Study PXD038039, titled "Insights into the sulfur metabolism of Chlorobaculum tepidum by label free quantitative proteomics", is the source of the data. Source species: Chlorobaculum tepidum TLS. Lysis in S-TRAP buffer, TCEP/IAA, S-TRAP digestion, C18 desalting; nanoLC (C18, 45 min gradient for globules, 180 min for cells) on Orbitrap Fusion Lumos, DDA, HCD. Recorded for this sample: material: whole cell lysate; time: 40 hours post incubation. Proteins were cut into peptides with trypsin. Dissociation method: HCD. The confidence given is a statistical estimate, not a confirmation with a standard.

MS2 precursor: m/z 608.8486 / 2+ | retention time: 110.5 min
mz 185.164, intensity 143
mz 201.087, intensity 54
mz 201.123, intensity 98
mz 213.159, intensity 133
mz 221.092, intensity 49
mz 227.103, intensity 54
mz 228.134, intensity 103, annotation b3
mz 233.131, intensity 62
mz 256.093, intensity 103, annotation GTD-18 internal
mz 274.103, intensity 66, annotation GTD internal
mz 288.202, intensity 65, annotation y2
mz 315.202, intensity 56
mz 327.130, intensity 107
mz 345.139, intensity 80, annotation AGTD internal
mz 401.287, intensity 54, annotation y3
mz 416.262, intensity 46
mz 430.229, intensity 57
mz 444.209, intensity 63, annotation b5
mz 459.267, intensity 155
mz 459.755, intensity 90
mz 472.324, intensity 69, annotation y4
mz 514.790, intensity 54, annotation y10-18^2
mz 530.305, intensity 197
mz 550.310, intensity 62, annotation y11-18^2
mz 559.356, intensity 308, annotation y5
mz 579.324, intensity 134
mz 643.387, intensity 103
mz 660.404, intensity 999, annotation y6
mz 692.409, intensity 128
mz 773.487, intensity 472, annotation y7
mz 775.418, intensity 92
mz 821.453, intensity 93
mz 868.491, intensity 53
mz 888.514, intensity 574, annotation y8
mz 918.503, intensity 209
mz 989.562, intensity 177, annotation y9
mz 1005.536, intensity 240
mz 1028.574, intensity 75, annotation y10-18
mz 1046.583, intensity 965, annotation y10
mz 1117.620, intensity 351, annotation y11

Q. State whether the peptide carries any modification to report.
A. Nope.

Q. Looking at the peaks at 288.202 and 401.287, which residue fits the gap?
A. gap=113.085; residue=leucine or isoleucine (L/I); residue mass=113.084

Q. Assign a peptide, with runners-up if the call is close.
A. VAGTDITSAIIR - 0.99
Apparently also in the isolation window: VLSPELYAVAR (2+, m/z 609.35): b2 213.16, y4 416.26, y5 579.32, y6 692.41, y7 821.45, y8 918.50, y9 1005.54